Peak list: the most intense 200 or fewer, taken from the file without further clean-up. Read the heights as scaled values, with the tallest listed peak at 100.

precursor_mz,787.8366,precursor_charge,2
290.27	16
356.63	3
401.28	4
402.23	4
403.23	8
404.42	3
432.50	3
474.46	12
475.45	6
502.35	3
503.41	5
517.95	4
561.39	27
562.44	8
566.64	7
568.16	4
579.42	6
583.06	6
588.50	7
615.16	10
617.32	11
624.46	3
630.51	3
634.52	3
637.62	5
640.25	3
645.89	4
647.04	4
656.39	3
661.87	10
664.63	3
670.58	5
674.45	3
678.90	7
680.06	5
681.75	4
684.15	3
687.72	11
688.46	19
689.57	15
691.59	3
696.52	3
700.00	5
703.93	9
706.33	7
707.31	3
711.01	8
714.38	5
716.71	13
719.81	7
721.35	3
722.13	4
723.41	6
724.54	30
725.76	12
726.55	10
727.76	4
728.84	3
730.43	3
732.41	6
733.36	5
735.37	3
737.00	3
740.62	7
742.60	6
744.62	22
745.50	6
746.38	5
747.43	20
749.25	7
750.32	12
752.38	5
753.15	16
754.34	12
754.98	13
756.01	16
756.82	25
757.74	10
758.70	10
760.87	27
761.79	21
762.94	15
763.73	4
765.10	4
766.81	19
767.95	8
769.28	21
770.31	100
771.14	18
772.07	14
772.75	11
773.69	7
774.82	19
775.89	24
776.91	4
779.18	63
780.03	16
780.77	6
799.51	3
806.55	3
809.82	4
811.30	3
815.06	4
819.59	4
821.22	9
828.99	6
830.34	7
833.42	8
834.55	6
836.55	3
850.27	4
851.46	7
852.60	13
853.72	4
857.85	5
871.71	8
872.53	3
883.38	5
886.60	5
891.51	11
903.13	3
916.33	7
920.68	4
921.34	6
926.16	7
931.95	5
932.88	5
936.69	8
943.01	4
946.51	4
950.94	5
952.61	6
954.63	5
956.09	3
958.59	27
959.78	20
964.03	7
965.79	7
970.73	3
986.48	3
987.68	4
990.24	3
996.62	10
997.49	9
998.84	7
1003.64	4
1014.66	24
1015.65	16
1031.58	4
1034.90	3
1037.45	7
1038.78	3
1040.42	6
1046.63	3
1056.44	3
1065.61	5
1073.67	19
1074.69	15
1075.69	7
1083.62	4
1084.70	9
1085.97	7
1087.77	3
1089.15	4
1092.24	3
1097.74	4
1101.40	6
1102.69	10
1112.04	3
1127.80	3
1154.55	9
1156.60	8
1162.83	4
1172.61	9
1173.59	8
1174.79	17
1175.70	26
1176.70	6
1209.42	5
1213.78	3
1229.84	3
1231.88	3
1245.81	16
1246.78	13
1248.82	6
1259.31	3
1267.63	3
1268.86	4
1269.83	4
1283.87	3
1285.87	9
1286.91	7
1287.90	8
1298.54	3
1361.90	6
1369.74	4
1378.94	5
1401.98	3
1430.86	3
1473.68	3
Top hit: AEEATDSM[+15.9949]YSAIDR
Estimated confidence: 99%
Modified residues: oxidation on M8; Error: +1.3 ppm; Matched intensity: 25%; Backbone bonds with an ion: 10 of 13; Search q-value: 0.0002
Labelled peaks: 290.27 is y2, 403.23 is y3, 474.46 is y4, 561.39 is y5, 724.54 is y6, 871.71 is y7, 958.59 is y8, 1073.67 is y9, 1174.79 is y10, 1245.81 is y11, 401.28 is b4, 502.35 is b5, 617.32 is b6, 851.46 is b8, 1014.66 is b9, 1172.61 is b11, 1285.87 is b12, 996.62 is b9-18, 1083.62 is b10-18, 1154.55 is b11-18, 779.18 is precursor-18^2, 404.42 is y3 iso1, 562.44 is y5 iso1, 872.53 is y7 iso1, 959.78 is y8 iso1, 1015.65 is b9 iso1, 1074.69 is y9 iso1, 1246.78 is y11 iso1, 1286.91 is b12 iso1

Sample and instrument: The sample was prepared from Selaginella moellendorffii. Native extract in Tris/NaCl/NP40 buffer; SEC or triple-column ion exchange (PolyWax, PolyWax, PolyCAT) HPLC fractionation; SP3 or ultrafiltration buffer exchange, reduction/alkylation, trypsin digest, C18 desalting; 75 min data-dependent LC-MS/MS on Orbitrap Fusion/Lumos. Protein cleavage by trypsin. Tandem mass spectra were obtained on Orbitrap Fusion Lumos. Expect fragment mass errors of up to 0.5 m/z.